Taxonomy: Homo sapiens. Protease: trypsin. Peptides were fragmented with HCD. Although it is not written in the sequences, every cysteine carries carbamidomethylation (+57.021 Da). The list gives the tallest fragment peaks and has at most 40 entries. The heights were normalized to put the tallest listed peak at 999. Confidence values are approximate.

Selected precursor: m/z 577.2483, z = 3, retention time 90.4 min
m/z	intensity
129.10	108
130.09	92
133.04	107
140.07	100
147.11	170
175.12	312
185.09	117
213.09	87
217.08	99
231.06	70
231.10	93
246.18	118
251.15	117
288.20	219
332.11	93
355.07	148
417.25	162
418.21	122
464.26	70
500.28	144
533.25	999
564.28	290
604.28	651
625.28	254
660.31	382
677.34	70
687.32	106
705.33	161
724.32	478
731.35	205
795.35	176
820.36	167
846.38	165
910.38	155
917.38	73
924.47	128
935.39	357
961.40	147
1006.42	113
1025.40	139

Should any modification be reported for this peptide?
Yes, the peptide has oxidation on M12.

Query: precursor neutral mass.
From (m/z − 1.00728) × 3 we get 1728.723 Da.

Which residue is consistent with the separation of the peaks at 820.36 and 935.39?
The peaks are 115.03 apart, matching aspartate (D) with residue mass 115.03.

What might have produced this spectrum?
RGGFDATDDACM[+15.9949]ELR
Est. probability: 0.99

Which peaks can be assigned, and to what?
* 175.12 = y1
* 288.20 = y2
* 417.25 = y3
* 564.28 = y4
* 795.35 = y6
* 910.38 = y7
* 1025.40 = y8
* 533.25 = b5
* 604.28 = b6
* 705.33 = b7
* 820.36 = b8
* 935.39 = b9
* 1006.42 = b10
* 500.28 = y4-CH4SO
* 660.31 = y5-CH4SO
* 731.35 = y6-CH4SO
* 846.38 = y7-CH4SO
* 961.40 = y8-CH4SO
* 687.32 = b7-H2O
* 917.38 = b9-H2O
* 677.34 = a7
* 217.08 = internal TD
* 231.06 = internal DD
* 332.11 = internal TDD
* 133.04 = imm C(cam)

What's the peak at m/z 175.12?
m/z 175.12 is y1: the last residue (R), charge 1+.

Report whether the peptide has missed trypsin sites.
1 missed: after R1.